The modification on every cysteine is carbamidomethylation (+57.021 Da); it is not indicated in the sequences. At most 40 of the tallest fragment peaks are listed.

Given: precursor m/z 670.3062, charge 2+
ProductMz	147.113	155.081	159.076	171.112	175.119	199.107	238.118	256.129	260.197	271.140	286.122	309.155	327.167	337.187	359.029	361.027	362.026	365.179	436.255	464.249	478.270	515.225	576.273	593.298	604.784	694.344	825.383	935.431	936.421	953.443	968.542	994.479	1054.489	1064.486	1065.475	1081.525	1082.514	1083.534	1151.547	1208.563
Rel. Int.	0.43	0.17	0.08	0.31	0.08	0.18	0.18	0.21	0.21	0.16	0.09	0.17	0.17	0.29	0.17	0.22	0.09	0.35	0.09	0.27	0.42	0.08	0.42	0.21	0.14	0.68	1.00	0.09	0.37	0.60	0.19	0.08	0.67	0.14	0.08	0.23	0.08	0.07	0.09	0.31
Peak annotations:
  147.113 y1
  260.197 y2
  478.270 y4
  593.298 y5
  694.344 y6
  825.383 y7
  953.443 y8
  1054.489 y9
  1151.547 y10
  576.273 y10²⁺
  1208.563 y11
  604.784 y11²⁺
  286.122 b3
  515.225 b5
  935.431 y8-H2O
  936.421 y8-NH3
  155.081 int(GP)
  171.112 int(PT-CO)
  199.107 int(PT)
  238.118 int(GPT-H2O)
  256.129 int(GPT)
  309.155 int(PTQ-H2O)
  327.167 int(PTQ)
Proposed sequence: MGPTQMTDSMIK 99%
Modifications: none
Elemental formula: C54H94N14O19S3
Theoretical neutral mass: 1338.5982 Da
Mass error: -0.2 ppm
Intensity explained: 73%
Measured neutral mass: 1338.598 Da

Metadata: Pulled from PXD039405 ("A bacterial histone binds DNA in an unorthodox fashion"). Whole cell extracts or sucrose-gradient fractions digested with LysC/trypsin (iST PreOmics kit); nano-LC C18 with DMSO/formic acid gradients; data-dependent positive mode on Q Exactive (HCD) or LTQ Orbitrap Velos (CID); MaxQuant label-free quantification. Sample details: organism: Bdellovibrio bacteriovorus; material: cells; extract: whole cell extract; method: Q Exactive, HCD, 120 min gradient. The protease here was trypsin. Fragmentation = HCD.